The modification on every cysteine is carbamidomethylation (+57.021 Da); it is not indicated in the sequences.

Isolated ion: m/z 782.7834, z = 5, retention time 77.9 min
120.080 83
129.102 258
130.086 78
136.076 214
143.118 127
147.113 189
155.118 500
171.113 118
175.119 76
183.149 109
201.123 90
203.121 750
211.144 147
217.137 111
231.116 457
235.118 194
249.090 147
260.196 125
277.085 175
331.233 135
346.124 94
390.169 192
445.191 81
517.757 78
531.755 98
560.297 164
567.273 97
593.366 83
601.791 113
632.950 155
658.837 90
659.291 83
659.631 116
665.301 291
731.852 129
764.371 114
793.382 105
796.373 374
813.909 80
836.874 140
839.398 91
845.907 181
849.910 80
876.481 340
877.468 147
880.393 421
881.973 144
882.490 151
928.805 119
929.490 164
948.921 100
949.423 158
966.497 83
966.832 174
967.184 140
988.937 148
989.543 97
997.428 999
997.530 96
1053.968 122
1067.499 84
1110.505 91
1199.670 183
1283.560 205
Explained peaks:
175.119	y1 +R
560.297	y4 +CKP
836.874	y13^2
880.393	y14^2 +S
948.921	y15^2 +H
632.950	y15^3
665.301	y16^3 +P
277.085	b2 +M[Oxidation]E
390.169	b3 +I
531.755	b9^2
567.273	b10^2 +A
731.852	b13^2 +LTD
796.373	b14^2 +E
845.907	b15^2 +V
988.937	y16-NH3^2
249.090	a2
346.124	TDE internal
445.191	TDEV internal
949.423	y15^2 iso1
Suggested sequence: M[Oxidation]EIVDHALHALTDEVIIPHSGWEREPNEDCKPR
Confidence: 90%
Formula: C168H261N49O55S2
Calculated mass: 3908.8574 Da
Precursor error: +5.9 ppm
Explained intensity: 29%
Cleavages seen: 13 of 32
From protein: Catenin delta-1 (CTNND1, O60716)
Species: Homo sapiens
Order not shown by the fragments: M1-E2, V4-H9, L11-D13, G21-D29, C30-P32

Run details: The sample originates from Homo sapiens. Sample details: clinical group: histologically normal; time: fetal; material: liver; extract: basic reversed-phase peptide fractionation; method: basic reversed-phase fractionation, LTQ Orbitrap Elite; fraction: 27. Protease: trypsin. Tandem mass spectra were obtained by HCD.